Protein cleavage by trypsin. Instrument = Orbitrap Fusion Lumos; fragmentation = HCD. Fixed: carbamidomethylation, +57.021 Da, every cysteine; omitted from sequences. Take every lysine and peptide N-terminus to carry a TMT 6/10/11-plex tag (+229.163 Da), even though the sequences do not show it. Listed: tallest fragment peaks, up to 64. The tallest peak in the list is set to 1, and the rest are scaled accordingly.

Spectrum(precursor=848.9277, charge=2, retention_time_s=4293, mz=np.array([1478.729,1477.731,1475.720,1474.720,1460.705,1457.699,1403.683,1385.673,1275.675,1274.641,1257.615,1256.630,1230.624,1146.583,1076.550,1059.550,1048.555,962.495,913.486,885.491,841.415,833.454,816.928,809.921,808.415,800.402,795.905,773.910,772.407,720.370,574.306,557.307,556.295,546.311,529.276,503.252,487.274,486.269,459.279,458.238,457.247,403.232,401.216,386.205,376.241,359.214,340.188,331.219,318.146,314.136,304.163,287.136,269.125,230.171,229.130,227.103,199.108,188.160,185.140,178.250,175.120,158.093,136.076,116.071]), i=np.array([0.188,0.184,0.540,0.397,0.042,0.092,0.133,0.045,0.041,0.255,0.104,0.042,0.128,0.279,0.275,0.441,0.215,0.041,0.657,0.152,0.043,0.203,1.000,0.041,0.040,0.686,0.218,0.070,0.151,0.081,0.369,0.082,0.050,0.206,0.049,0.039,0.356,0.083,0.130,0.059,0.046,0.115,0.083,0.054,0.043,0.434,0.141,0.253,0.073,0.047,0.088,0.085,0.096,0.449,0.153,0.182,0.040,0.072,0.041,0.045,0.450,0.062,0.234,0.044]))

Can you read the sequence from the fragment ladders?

The precursor at m/z 848.9277 with charge 2+ has a neutral mass of 1695.841 Da.

y series, read from the C-terminus, beginning at water plus a proton (19.018):
y1 175.120: +156.102 = R
y2 304.163: +129.043 = E
y3 403.232: +99.069 = V
Delta (MH+ - last y): 1293.62 = residues not identified by this step

The b ladder begins at 1.007 (a proton) and is read from the N-terminus:
b1 359.214: +358.207 = E with the terminal +229.16
b2 487.274: +128.060 = Q
b3 574.306: +87.032 = S
b5 800.402: +226.096 = tentatively E + P, order unknown
b6 913.486: +113.084 = L/I
b7 1076.550: +163.064 = Y

From b 1076.550, y 403.232 and the neutral mass: 218.07 = tentatively A + M(+15.99), or M + S, order unknown

Putting the steps together: EQS(226.096 Da)LY(218.07 Da)VER. This is not a full sequence. Each L may be isoleucine.

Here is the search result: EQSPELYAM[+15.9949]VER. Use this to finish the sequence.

- PE: calculated 226.095, observed 226.096
- AM[+15.9949]: calculated 218.073, observed 218.07
Total: 1695.834 Da calculated, 1695.841 Da from the precursor.

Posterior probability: 99%
Ions assigned: prec-CH4SO 2+ at 816.928; b5 at 800.402; b6 at 913.486; y1 at 175.120; intact tag at 230.171; y9-CH4SO at 1059.550; b1 at 359.214; b3 at 574.306; b2 at 487.274; y10-CH4SO at 1146.583; b7 at 1076.550; y11-CH4SO at 1274.641; a1 at 331.219; immonium Y at 136.076; a7 at 1048.555; a3 at 546.311; y7-CH4SO at 833.454; a6 at 885.491; a5 at 772.407; PEL internal at 340.188; a2 at 459.279; b9-CH4SO at 1230.624; y3 at 403.232; y2 at 304.163; y2-NH3 at 287.136; y4-CH4SO at 486.269; y5-CH4SO at 557.307; y6-CH4SO at 720.370; y1-NH3 at 158.093; y3-NH3 at 386.205; b3-H2O at 556.295; SPE internal at 314.136; y8-CH4SO at 962.495; PELY internal at 503.252